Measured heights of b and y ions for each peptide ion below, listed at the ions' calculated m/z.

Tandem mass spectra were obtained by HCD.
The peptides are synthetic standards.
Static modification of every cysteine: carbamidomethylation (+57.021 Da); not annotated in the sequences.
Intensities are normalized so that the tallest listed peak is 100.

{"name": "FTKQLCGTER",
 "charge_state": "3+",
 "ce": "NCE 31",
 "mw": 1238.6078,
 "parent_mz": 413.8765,
 "ions": [[175.119,33,"y1+"],[249.123,9,"b2+"],[304.162,10,"y2+"],[311.634,9,"y5++"],[377.218,4,"b3+"],[405.209,11,"y3+"],[462.231,100,"y4+"],[496.253,27,"y8++"],[505.277,21,"b4+"],[546.777,15,"y9++"],[618.361,3,"b5+"],[622.261,77,"y5+"],[735.345,71,"y6+"],[863.404,85,"y7+"]]}

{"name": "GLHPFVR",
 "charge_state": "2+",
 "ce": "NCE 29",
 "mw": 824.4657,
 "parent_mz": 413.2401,
 "ions": [[175.119,8,"y1+"],[259.658,5,"y4++"],[274.187,2,"y2+"],[308.172,17,"b3+"],[328.187,20,"y5++"],[421.256,4,"y3+"],[518.309,100,"y4+"],[655.367,8,"y5+"]]}

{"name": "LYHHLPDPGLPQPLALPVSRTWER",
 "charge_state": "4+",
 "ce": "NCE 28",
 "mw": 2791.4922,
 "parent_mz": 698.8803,
 "ions": [[175.119,2,"y1+"],[414.214,1,"b3+"],[438.722,5,"b7++"],[475.605,4,"y12+++"],[515.759,16,"b9++"],[550.642,19,"y14+++"],[572.301,12,"b10++"],[607.836,5,"y10++"],[620.827,2,"b11++"],[639.695,2,"y17+++"],[664.357,16,"b5+"],[684.857,2,"b12++"],[712.904,100,"y12++"],[768.427,3,"b21+++"],[776.933,5,"y13++"],[825.460,54,"y14++"],[876.436,9,"b7+"],[910.513,2,"y16++"],[959.039,3,"y17++"],[1030.510,7,"b9+"],[1143.595,17,"b10+"]]}

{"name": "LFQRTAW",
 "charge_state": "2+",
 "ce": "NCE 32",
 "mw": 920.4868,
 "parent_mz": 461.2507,
 "ions": [[205.097,20,"y1+"],[261.160,5,"b2+"],[276.134,9,"y2+"],[404.709,2,"y6++"],[533.283,17,"y4+"],[545.319,5,"b4+"],[646.367,7,"b5+"],[661.342,100,"y5+"],[717.404,12,"b6+"],[808.410,65,"y6+"]]}

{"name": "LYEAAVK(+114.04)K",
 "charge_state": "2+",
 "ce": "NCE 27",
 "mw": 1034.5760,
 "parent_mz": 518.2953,
 "ions": [[277.155,44,"b2+"],[380.222,1,"y6++"],[389.251,16,"y2+"],[406.197,14,"b3+"],[461.753,10,"y7++"],[477.234,4,"b4+"],[488.319,16,"y3+"],[548.271,3,"b5+"],[559.356,25,"y4+"],[630.393,51,"y5+"],[647.340,2,"b6+"],[759.436,100,"y6+"],[922.499,19,"y7+"]]}

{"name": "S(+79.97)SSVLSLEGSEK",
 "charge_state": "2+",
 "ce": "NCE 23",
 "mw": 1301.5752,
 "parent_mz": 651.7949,
 "ions": [[147.113,2,"y1+"],[255.038,11,"b2+"],[276.155,2,"y2+"],[342.070,9,"b3+"],[363.187,3,"y3+"],[420.209,14,"y4+"],[441.138,21,"b4+"],[524.780,2,"y10++"],[549.251,18,"y5+"],[554.222,10,"b5+"],[641.254,2,"b6+"],[662.336,16,"y6+"],[749.368,81,"y7+"],[862.452,100,"y8+"],[961.520,27,"y9+"],[1048.552,11,"y10+"]]}

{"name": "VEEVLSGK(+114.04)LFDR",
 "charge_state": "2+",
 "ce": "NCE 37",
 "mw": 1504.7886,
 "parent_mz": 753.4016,
 "ions": [[175.119,32,"y1+"],[229.118,73,"b2+"],[290.146,5,"y2+"],[358.161,61,"b3+"],[437.214,9,"y3+"],[457.229,9,"b4+"],[525.291,3,"y8++"],[550.298,11,"y4+"],[792.436,8,"y5+"],[849.458,35,"y6+"],[936.490,100,"y7+"],[1049.574,70,"y8+"],[1148.642,26,"y9+"],[1277.685,24,"y10+"],[1406.727,3,"y11+"]]}

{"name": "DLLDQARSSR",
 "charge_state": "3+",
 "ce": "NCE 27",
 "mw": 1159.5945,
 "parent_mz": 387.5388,
 "ions": [[175.119,1,"y1+"],[229.118,7,"b2+"],[288.664,1,"y5++"],[352.694,22,"y6++"],[410.207,30,"y7++"],[466.749,100,"y8++"],[523.291,2,"y9++"]]}

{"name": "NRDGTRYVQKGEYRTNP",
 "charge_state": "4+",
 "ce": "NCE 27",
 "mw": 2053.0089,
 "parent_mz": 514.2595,
 "ions": [[116.071,29,"y1+"],[386.178,14,"b3+"],[481.744,14,"b8++"],[545.773,29,"b9++"],[556.953,29,"y14+++"],[609.821,43,"b10++"],[646.989,100,"b16+++"],[647.329,100,"y16+++"],[836.390,14,"y7+"]]}

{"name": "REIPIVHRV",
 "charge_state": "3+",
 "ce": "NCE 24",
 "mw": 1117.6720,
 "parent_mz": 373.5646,
 "ions": [[206.127,7,"y3++"],[248.648,21,"b4++"],[255.661,12,"y4++"],[274.187,4,"y2+"],[286.151,6,"b2+"],[360.729,8,"y6++"],[399.235,100,"b3+"],[411.246,60,"y3+"],[496.288,3,"b4+"],[510.315,83,"y4+"],[609.372,39,"b5+"],[623.399,11,"y5+"],[708.440,4,"b6+"],[720.452,4,"y6+"]]}